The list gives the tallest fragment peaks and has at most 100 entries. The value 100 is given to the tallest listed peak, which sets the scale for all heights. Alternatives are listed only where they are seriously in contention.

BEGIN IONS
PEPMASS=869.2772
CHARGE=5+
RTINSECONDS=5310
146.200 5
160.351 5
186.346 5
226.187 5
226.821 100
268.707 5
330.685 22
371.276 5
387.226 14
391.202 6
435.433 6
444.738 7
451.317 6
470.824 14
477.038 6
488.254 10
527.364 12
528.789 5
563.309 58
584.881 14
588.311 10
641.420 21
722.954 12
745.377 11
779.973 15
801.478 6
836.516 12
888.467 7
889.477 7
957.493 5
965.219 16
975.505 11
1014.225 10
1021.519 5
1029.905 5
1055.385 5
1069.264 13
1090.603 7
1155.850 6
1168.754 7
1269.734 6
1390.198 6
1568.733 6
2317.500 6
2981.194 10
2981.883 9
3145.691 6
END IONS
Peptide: [TMTpro]-SGNPLDSVTQM[Oxidation]GAQVSHGQLETILNYIDIGK[TMTpro]K[TMTpro] (probable, 90%)
Modified residues: a TMTpro tag on the N-terminus, oxidation on M11, a TMTpro tag on K31 and a TMTpro tag on K32 | Elemental formula: C171[13C]21H316N44[15N]6O60S | Calculated mass: 4341.3460 Da | Precursor mass error: +0.8 ppm | Backbone bonds with an ion: 11 of 31 | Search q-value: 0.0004 | Precursor neutral mass: 4341.350 Da
Peak annotations:
451.317 → y(1)
470.824 → y(3)^2
527.364 → y(4)^2
563.309 → b(3)
584.881 → y(5)^2
641.420 → y(6)^2
722.954 → y(7)^2
779.973 → y(8)^2
836.516 → y(9)^2
888.467 → b(6)
889.477 → b(6) isotope
957.493 → b(7)-H2O
975.505 → b(7)
1168.754 → y(5)

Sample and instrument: Protein cleavage by trypsin. MS/MS acquired on Orbitrap Fusion Lumos.